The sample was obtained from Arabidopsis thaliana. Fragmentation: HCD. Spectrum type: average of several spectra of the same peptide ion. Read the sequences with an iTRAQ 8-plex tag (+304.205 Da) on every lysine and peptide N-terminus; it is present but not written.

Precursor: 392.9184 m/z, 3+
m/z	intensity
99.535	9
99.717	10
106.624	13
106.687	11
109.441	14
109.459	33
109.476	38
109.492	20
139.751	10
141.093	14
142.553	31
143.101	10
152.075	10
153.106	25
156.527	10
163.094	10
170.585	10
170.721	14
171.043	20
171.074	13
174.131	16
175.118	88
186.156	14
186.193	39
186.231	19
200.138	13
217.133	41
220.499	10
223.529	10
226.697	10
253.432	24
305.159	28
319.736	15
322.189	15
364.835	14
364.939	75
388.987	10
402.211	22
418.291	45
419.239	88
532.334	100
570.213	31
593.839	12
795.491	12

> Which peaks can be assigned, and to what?
175.118 = y1, 305.159 = y2-17, 322.189 = y2, 402.211 = y3-17, 418.291 = b1, 419.239 = y3, 532.334 = b2

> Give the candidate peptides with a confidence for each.
1. LNILPFR	near certain

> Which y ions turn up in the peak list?
y1, y2 and y3.

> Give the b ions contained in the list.
b1 and b2.

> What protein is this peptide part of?
ATP sulfurylase 1, chloroplastic (APS1, Q9LIK9), residues 383 to 389; number of other genes with the same peptide: 2.